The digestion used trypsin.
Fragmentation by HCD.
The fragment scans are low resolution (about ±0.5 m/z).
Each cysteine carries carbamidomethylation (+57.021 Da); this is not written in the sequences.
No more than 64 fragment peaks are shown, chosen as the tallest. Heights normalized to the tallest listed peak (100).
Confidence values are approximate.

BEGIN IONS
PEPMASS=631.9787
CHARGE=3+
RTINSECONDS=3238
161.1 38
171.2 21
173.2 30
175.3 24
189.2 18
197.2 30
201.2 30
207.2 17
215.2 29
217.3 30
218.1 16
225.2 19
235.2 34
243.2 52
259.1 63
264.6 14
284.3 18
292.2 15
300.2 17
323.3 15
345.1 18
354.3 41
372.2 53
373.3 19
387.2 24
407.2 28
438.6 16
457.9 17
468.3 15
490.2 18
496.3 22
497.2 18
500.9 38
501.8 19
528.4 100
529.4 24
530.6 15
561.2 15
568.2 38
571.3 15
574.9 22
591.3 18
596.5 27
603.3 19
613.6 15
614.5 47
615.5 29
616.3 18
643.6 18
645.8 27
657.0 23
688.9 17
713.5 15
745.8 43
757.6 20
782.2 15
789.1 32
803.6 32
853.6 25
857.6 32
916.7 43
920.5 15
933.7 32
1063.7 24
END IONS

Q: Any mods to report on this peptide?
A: Affirmative: oxidation on M7.

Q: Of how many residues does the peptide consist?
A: Peptide length = 17 residues.

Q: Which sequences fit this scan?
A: TSESLSM[Oxidation]GDLTLDPQKR - near certain, 99%

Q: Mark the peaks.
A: y1+ = 175.3, y4+ = 528.4, y7+ = 857.6, y11++ = 645.8, y12++ = 688.9, y13++ = 745.8, y14++ = 789.1, y15++ = 853.6, b2+ = 189.2, b3-H2O+ = 300.2, b4-H2O+ = 387.2, a2+ = 161.1, y4+ iso1 = 529.4

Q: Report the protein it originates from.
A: DNA-binding response regulator (DR_2418, Q9RRR8), residues 122 to 138.

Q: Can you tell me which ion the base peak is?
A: You are looking at y4+ at m/z 528.4, which corresponds to the last 4 residues (PQKR), charge 1+.